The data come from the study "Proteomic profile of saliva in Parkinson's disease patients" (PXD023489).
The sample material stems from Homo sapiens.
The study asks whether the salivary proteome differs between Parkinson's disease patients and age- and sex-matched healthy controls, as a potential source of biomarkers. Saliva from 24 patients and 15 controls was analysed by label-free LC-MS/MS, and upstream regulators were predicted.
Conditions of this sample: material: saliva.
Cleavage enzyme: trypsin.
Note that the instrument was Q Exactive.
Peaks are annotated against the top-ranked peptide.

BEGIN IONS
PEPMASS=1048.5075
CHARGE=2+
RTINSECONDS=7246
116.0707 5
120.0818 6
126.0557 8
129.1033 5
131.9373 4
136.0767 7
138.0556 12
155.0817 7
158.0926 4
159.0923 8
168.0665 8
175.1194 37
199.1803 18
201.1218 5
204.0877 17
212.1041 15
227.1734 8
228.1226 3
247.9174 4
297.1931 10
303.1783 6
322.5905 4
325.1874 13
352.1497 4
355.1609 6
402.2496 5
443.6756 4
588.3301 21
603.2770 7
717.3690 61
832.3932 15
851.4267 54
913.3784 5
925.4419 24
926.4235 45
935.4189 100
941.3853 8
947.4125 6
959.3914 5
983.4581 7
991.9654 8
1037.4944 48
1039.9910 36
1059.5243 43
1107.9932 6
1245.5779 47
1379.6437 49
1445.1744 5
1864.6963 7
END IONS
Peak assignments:
175.1194 → y1
303.1783 → y2
402.2496 → y3
588.3301 → y4
717.3690 → y5
832.3932 → y6
1059.5243 → y8
1245.5779 → y10
935.4189 → y16 2+
991.9654 → y17 2+
227.1734 → b2
851.4267 → b8
1037.4944 → b10
1379.6437 → b13
158.0926 → y1-NH3
926.4235 → y16-H2O 2+
983.4581 → y17-NH3 2+
199.1803 → a2
1039.9910 → precursor-NH3 2+
155.0817 → PG internal
212.1041 → PGG internal
325.1874 → IPGG internal
136.0767 → immonium Y
159.0923 → immonium W
Likeliest peptide: IIPGGIYDADLNDEWVQR and a sodium ion in place of a proton (+21.982 Da), position not fixed by the fragments, 0.90
From protein: Cystatin-S (CST4, P01036)
Species: Homo sapiens
Precursor neutral mass: 2095.000 Da